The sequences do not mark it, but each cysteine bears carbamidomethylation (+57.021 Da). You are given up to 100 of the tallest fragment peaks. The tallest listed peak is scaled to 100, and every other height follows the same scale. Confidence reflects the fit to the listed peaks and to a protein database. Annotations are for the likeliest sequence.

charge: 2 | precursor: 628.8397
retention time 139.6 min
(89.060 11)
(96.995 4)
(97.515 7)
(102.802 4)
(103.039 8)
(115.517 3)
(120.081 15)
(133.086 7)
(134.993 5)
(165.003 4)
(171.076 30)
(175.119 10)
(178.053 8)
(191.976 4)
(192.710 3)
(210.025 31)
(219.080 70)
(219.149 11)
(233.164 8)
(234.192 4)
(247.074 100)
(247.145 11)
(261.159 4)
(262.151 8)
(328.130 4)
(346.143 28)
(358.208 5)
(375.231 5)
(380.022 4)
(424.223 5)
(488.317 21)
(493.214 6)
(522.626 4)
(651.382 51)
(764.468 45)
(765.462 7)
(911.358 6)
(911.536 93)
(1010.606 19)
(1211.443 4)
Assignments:
175.119: y1 +R
262.151: y2 +S
375.231: y3 +I
488.317: y4 +L
651.382: y5 +Y
764.468: y6 +L
911.536: y7 +F
1010.606: y8 +V
247.074: b2 +DM
346.143: b3 +V
493.214: b4 +F
358.208: y3-NH3
328.130: b3-H2O
219.080: a2
219.149: internal VF-CO
233.164: internal FL-CO
247.145: internal VF
261.159: internal FL
424.223: internal FLY
120.081: immonium F
Ranking:
- DMVFLYLISR: 99%
PTMs: none
Molecular formula: C59H93N13O15S
Mass error: +1.1 ppm
Matched intensity: 77%
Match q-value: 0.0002
Measured neutral mass: 1255.665 Da

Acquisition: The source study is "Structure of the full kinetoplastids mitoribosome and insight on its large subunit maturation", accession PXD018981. Species in the dataset: Leishmania tarentolae and Trypanosoma cruzi cruzi. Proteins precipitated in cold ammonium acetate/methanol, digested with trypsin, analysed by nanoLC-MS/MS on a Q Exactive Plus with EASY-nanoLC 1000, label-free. Digestion was done with trypsin.